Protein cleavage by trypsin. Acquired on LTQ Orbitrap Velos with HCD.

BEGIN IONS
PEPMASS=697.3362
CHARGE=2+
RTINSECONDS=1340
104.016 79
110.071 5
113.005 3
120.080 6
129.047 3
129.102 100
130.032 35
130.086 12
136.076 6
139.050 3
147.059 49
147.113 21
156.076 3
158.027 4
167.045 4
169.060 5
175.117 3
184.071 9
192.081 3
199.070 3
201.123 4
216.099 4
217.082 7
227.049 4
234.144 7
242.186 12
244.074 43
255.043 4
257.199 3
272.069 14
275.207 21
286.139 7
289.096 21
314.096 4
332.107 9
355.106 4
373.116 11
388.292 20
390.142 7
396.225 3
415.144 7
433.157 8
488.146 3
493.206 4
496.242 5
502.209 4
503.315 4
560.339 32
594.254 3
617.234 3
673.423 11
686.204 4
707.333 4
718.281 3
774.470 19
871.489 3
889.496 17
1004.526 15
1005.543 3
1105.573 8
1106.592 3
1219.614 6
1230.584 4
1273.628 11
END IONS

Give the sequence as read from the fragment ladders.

Precursor at m/z 697.3362 and 2+, hence neutral mass 1392.658 Da.

For the y series, read from the C-terminus and start from water plus a proton (19.018):
y1 147.113: +128.095 = K
y2 275.207: +128.094 = K
y3 388.292: +113.085 = L/I
y4 503.315: +115.023 = D
y5 560.339: +57.024 = G
y6 673.423: +113.084 = L/I
y7 774.470: +101.047 = T
y8 889.496: +115.026 = D
y9 1004.526: +115.030 = D
y10 1105.573: +101.047 = T
y11 1219.614: +114.041 = N
Intact peptide (MH+) less the final y ion: 174.05 = possibly S + S

The b ladder begins at 1.007 (a proton) and is read from the N-terminus:
b2 289.096: +288.089 = a gap (could be C(+57.02) + Q, in either order)
b3 390.142: +101.046 = T

Sequence with mass gaps: [174.05 Da]NTDDTLGDLKK. Mass does not tell L from I, so L stands for either.

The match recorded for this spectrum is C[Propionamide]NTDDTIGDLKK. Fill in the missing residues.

C[Propionamide] accounts for the 174.05 gap (calc. 174.046).
Total: 1392.655 Da calculated, 1392.658 Da from the precursor.

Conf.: very likely
Fragment annotation:
y1	147.11
y2	275.21
y3	388.29
y4	503.32
y5	560.34
y6	673.42
y7	774.47
y8	889.50
y9	1004.53
y10	1105.57
y11	1219.61
b2	289.10
b3	390.14
y1-H2O	129.10
y1-NH3	130.09
y2-H2O	257.20
y8-H2O	871.49
b2-NH3	272.07
b3-NH3	373.12
b4-NH3	488.15
a1	147.06
internal-IGD	286.14
internal-TDD-H2O	314.10
internal-TDD	332.11
internal-TDDT	433.16